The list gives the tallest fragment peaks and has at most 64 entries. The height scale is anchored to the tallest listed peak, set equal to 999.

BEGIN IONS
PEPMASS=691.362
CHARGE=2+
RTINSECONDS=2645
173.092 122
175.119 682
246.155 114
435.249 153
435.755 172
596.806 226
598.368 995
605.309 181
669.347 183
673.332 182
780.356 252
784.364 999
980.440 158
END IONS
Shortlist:
* TAPQDRDPAAIAR: high
Molecular formula: C57H96N20O20
Bonds covered: 5 of 12
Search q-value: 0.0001
Protein match: Glutathione S-transferase family protein (SPO1343, Q5LTS0)
Position in protein: 120-132
Neutral mass: 1380.709 Da
Order not fixed by the main ion series: T1-A2, P3-D5, R6-D7, P8-I11
Peak identities:
b2	173.092
y1	175.119
y2	246.155
y8++	435.249
y11-NH3++	596.806
y6	598.368
y11++	605.309
b7	784.364

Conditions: Species listed for the study: Alteromonas macleodii and Ruegeria pomeroyi DSS-3. Sample conditions: strain: DSS-3; material: cells; medium: acetate. Enzymatic digestion was performed using trypsin. The mass spectrometer was Orbitrap Fusion.